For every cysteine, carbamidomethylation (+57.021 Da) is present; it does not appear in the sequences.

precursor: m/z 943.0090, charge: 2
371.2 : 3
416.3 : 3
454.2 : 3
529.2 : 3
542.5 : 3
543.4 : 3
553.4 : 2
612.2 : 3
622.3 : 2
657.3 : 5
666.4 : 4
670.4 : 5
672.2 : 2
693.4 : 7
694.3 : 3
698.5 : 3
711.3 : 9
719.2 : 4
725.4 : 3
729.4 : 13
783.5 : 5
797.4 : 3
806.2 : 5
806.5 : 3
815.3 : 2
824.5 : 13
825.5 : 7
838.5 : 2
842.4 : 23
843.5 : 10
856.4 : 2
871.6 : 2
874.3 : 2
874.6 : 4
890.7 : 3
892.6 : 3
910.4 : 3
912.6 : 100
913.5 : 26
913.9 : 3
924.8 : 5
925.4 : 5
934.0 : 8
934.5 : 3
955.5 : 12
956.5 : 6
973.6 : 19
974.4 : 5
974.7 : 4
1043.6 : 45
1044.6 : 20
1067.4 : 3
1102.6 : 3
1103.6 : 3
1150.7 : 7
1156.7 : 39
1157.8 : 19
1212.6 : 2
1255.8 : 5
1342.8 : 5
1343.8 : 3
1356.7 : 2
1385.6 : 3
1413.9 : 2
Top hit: VADVSASVLMPNTALQLR, probability 99%
Mods: none
Molecular formula: C81H141N23O26S
Theoretical neutral mass: 1884.0139 Da
Share of listed intensity explained: 76%
Bond coverage: 8 of 17
Order not fixed by the main ion series: V1-S5, P11-A14, Q16-R18
Labelled peaks:
416.3,y3 +QLR
529.2,y4 +L
912.6,y8
1043.6,y9 +M
1156.7,y10 +L
1255.8,y11 +V
1342.8,y12 +S
1413.9,y13 +A
543.4,b6
729.4,b8 +SV
842.4,b9 +L
973.6,b10 +M
1356.7,b14
797.4,y7-H2O
454.2,b5-H2O
711.3,b8-H2O
824.5,b9-H2O
955.5,b10-H2O
934.0,precursor-H2O^2
825.5,b9-H2O 13C
843.5,b9 13C
913.5,y8 13C
956.5,b10-H2O 13C
974.4,b10 13C
1044.6,y9 13C
1157.8,y10 13C
1343.8,y12 13C

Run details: The sample originates from Prymnesium parvum. Peptides were generated by digestion with trypsin. Precursors were fragmented using CID; instrument: Orbitrap Fusion. Fragment masses are of low resolution, good to about 0.5 m/z.